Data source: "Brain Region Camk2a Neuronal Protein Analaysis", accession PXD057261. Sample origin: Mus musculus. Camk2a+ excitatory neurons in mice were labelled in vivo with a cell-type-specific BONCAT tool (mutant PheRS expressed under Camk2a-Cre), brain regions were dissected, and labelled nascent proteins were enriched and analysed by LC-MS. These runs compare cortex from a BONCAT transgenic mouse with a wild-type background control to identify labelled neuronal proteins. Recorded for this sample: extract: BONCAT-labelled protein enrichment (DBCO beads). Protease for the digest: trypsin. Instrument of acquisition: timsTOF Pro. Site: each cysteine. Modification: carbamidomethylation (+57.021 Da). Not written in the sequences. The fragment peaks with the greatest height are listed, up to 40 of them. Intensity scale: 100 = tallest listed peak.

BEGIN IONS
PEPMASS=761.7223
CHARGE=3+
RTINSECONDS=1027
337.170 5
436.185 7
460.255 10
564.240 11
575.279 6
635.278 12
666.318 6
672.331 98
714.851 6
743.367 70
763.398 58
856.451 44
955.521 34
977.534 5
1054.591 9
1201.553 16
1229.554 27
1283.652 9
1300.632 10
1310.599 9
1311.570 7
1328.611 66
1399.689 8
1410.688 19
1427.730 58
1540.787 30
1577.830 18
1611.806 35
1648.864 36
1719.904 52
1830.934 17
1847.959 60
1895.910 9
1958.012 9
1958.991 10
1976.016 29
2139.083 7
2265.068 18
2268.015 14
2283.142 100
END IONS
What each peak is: y4 = 460.255, y5 = 575.279, y6 = 672.331, y7 = 743.367, y8 = 856.451, y9 = 955.521, y10 = 1054.591, y15 = 1577.830, y16 = 1648.864, y17 = 1719.904, y18 = 1847.959, y19 = 1976.016, y20 = 2139.083, b4 = 436.185, b5 = 564.240, b6 = 635.278, b12 = 1229.554, b13 = 1328.611, b15 = 1540.787, b16 = 1611.806, y18-17 = 1830.934, y19-18 = 1958.012, y19-17 = 1958.991, a12 = 1201.553, a13 = 1300.632, prec = 2283.142
Top candidate: SGYQQAASEHGLVVIAPDTSPR
ID confidence: 99%
Mods: none
Molecular formula: C98H155N29O34
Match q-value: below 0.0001
Protein: S-formylglutathione hydrolase (Esd, Q9R0P3)
Observed mass: 2282.145 Da
Order taken from the database: S1-G2, S8-L12, T19-R22